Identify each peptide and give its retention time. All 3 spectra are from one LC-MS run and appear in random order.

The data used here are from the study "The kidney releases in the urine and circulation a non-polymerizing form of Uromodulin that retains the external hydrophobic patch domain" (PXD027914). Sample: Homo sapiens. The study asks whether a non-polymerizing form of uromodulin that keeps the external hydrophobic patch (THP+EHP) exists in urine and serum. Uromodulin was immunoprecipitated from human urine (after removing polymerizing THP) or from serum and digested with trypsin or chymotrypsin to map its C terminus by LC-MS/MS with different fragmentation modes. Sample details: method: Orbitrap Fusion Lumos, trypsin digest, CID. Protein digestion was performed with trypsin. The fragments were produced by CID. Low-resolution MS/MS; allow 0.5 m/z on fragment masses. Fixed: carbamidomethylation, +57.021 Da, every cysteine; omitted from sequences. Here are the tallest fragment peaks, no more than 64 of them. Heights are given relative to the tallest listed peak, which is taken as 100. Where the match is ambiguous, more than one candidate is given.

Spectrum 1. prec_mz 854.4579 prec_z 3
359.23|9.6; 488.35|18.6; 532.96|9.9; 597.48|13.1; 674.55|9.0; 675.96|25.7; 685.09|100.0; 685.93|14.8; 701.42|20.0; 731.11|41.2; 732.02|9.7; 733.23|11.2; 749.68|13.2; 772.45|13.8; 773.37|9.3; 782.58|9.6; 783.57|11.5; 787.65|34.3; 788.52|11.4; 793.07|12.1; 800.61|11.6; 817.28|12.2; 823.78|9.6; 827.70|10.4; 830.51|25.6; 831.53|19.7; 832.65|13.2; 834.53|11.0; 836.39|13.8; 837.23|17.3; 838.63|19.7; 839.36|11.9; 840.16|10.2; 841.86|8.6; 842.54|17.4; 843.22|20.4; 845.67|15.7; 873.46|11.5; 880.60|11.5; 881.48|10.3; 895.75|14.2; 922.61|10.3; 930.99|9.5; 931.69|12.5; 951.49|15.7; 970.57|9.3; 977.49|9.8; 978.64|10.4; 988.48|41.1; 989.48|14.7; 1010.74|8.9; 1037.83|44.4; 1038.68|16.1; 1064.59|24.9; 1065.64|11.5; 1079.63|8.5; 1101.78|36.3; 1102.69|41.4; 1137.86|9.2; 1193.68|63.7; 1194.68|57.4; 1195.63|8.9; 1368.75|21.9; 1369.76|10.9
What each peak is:
359.23	y3 +ALR
488.35	y4 +E
701.42	y6 +NV
772.45	y7 +A
873.46	y8 +T
988.48	y9 +D
1368.75	y13
685.09	y13²⁺
880.60	b8
951.49	b9 +A
1064.59	b10 +L
532.96	b10²⁺
1193.68	b11 +E
597.48	b11²⁺
674.55	b13²⁺ +PG
731.11	b14²⁺ +I
787.65	b15²⁺ +L
895.75	b17²⁺ +DT
930.99	b18²⁺ +A
1037.83	b20²⁺ +NV
1137.86	b22²⁺ +EA
749.68	y14²⁺ or y21³⁺
1101.78	y10 or b21²⁺
989.48	y9 13C
1065.64	b10 13C
1194.68	b11 13C
1369.76	y13 13C
Top candidate: DLSHNSLLALEPGILDTANVEALR, 0.99
tR = 149.1 min

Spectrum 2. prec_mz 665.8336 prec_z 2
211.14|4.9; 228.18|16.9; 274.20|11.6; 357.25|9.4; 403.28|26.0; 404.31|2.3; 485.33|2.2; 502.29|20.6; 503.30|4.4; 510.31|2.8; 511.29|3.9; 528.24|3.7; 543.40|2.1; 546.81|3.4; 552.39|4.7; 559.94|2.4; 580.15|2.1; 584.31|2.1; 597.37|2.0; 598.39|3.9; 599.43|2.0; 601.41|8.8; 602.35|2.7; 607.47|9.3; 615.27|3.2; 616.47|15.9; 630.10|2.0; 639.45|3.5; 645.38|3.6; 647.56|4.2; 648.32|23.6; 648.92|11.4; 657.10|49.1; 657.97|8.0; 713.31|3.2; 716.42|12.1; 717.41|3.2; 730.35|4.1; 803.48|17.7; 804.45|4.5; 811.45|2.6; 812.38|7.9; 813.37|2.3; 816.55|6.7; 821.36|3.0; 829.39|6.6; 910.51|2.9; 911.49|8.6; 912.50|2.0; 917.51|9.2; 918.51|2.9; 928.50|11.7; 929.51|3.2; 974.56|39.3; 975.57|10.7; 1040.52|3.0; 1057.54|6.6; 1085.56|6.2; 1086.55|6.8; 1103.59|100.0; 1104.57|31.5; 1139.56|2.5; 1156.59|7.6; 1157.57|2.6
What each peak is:
274.20	y2 +VR
403.28	y3 +E
502.29	y4 +V
601.41	y5 +V
716.42	y6 +D
803.48	y7 +S
917.51	y8 +N
974.56	y9 +G
1103.59	y10 +E
552.39	y10²⁺
616.47	y11²⁺ +Q
228.18	b2 +VQ
357.25	b3 +E
528.24	b5 +GN
615.27	b6 +S
730.35	b7 +D
829.39	b8 +V
928.50	b9 +V
1057.54	b10 +E
1156.59	b11 +V
485.33	y4-NH3
584.31	y5-NH3
1085.56	y10-H2O
1086.55	y10-NH3
607.47	y11-H2O²⁺
211.14	b2-NH3
510.31	b5-H2O
511.29	b5-NH3
597.37	b6-H2O
713.31	b7-NH3
811.45	b8-H2O
812.38	b8-NH3
910.51	b9-H2O
911.49	b9-NH3
1040.52	b10-NH3
1139.56	b11-NH3
657.10	precursor-H2O²⁺
404.31	y3 13C
503.30	y4 13C
602.35	y5 13C
717.41	y6 13C
804.45	y7 13C
813.37	b8-NH3 13C
912.50	b9-NH3 13C
918.51	y8 13C
929.51	b9 13C
975.57	y9 13C
1104.57	y10 13C
1157.57	b11 13C
Top candidate: VQEGNSDVVEVR, 0.99
tR = 25.9 min

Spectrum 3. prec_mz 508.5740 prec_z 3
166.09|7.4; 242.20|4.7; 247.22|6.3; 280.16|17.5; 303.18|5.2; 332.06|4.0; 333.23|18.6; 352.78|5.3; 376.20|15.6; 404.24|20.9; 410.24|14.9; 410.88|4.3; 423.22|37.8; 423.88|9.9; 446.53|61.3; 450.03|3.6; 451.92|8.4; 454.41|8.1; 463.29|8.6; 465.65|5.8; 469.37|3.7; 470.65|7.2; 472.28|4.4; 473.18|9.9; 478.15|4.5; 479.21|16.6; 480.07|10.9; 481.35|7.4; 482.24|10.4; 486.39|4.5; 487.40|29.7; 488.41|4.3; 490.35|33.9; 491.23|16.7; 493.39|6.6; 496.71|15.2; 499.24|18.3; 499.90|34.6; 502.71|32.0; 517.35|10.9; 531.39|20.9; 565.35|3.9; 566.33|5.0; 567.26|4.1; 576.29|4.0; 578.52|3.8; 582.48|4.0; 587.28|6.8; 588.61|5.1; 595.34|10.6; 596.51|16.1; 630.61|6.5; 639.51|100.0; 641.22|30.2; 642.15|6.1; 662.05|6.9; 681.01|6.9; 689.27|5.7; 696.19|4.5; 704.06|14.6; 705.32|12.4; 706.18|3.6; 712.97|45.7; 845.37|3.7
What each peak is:
333.23	y2 +WK
410.24	y6²⁺
531.39	y8²⁺ +LE
639.51	y10²⁺ +TD
712.97	y11²⁺ +M(+15.99)
247.22	b2 +VM(+15.99)
463.29	b4 +TD
705.32	b6 +LE
596.51	b10²⁺
689.27	b11²⁺ +W
502.71	precursor-H2O³⁺
706.18	b6 13C
Top candidate: VM(+15.99)TDLEDKNEWK, 0.99
tR = 31.5 min